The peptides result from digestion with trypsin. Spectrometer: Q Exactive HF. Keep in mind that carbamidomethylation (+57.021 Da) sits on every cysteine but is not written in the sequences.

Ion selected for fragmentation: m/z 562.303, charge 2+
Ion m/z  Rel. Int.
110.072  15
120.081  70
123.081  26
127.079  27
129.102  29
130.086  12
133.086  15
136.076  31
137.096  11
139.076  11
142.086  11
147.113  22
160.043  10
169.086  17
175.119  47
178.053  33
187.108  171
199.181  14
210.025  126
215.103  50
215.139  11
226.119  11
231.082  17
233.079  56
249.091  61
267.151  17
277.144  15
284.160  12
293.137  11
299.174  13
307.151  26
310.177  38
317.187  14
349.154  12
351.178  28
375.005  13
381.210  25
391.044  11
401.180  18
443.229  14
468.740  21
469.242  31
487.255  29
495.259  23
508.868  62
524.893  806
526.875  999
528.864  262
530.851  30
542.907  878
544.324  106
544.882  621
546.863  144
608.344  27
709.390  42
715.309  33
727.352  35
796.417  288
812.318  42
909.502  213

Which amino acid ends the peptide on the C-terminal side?
K (lysine).

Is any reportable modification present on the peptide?
Modifications to report: none.

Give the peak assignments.
147.11: y1+, 310.18: y2+, 381.21: y3+, 495.26: y4+, 608.34: y5+, 709.39: y6+, 796.42: y7+, 909.50: y8+, 215.10: b2+, 129.10: y1-H2O+, 130.09: y1-NH3+, 187.11: a2+, 136.08: Y immonium

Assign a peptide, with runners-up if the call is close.
1. DVLSTLNAYK: confident, 99%

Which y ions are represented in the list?
y1, y2, y3, y4, y5, y6, y7 and y8.

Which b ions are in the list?
b2.

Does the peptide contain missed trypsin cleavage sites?
No missed sites.